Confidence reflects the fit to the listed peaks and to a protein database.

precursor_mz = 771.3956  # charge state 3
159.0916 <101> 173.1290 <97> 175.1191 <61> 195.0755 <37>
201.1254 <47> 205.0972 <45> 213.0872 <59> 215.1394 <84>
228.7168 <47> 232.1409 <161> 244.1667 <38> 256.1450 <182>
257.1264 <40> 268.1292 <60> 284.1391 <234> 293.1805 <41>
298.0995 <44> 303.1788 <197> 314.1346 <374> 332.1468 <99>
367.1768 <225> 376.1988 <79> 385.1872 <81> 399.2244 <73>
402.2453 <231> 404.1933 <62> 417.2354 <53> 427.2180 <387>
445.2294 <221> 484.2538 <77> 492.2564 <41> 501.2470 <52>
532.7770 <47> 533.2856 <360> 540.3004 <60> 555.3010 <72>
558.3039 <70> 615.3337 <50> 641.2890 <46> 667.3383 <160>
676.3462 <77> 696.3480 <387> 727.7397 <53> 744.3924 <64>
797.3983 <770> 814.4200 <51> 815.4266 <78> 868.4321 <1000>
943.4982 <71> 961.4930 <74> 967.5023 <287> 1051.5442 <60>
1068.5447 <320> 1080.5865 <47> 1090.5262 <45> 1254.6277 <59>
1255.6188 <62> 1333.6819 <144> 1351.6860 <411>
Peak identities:
* 159.0916 = imm W
* 175.1191 = y1
* 205.0972 = int GF
* 213.0872 = b2-H2O
* 215.1394 = int TL
* 232.1409 = y2
* 256.1450 = int PW-CO
* 284.1391 = int PW
* 303.1788 = y3
* 314.1346 = b3-H2O
* 332.1468 = b3
* 367.1768 = int PWT-H2O
* 385.1872 = int PWT
* 402.2453 = y4
* 417.2354 = a4
* 427.2180 = b4-H2O
* 445.2294 = b4
* 484.2538 = y9++
* 533.2856 = y5
* 540.3004 = b5-H2O
* 558.3039 = b5
* 615.3337 = b6
* 667.3383 = y12-H2O++
* 676.3462 = y12++
* 696.3480 = y6
* 744.3924 = b7-H2O
* 797.3983 = y7
* 815.4266 = b8-H2O
* 868.4321 = y8
* 943.4982 = b10-H2O
* 961.4930 = b10
* 967.5023 = y9
* 1068.5447 = y10
* 1254.6277 = y11
* 1333.6819 = y12-H2O
* 1351.6860 = y12
Best match: ETTLIGFAGAPWTVATYMVAGR - firm
Share of listed intensity explained: 85%
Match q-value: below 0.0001
Protein's organism: Paracoccus denitrificans
Neutral mass: 2311.165 Da
Order not shown by the fragments: E1-T3, F7-A10

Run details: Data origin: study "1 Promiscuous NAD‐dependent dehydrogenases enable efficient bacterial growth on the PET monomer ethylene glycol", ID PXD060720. The sample was prepared from Paracoccus denitrificans SD1. Recorded for this sample: material: cells. The peptides come from proteins digested with trypsin. Mass spectrometer: Orbitrap Exploris 480. Fragmentation method: HCD.